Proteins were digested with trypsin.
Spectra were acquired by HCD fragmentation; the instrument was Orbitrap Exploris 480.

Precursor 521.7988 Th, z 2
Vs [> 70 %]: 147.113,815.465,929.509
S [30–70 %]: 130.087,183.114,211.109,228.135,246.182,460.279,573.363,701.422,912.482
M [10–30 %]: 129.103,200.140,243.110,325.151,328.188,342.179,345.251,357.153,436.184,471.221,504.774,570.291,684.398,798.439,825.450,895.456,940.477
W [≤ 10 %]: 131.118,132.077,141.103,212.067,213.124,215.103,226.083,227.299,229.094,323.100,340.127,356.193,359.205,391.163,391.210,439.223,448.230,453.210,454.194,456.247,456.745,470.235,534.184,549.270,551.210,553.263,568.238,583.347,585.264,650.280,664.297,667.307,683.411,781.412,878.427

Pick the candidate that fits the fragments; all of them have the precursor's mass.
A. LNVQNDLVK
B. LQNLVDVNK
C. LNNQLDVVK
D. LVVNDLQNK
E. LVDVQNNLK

C, namely LNNQLDVVK. Tally of matched b and y ions: 5 for A, 3 for B, 11 for C, 2 for D and 3 for E.

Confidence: 99%
Explained peaks: y1 147.113, y2 246.182, y3 345.251, y4 460.279, y5 573.363, y6 701.422, y7 815.465, y8 929.509, b2 228.135, b3 342.179, b4 470.235, y1-H2O 129.103, y1-NH3 130.087, y6-H2O 683.411, y6-NH3 684.398, y7-NH3 798.439, y8-NH3 912.482, y8-NH3++ 456.745, b2-NH3 211.109, b3-NH3 325.151, b4-NH3 453.210, a2 200.140, internal DV 215.103, internal NN 229.094, internal NQ 243.110, internal LDV 328.188, internal NQL 356.193, internal NNQ 357.153, internal QLDV 456.247, internal NQLD 471.221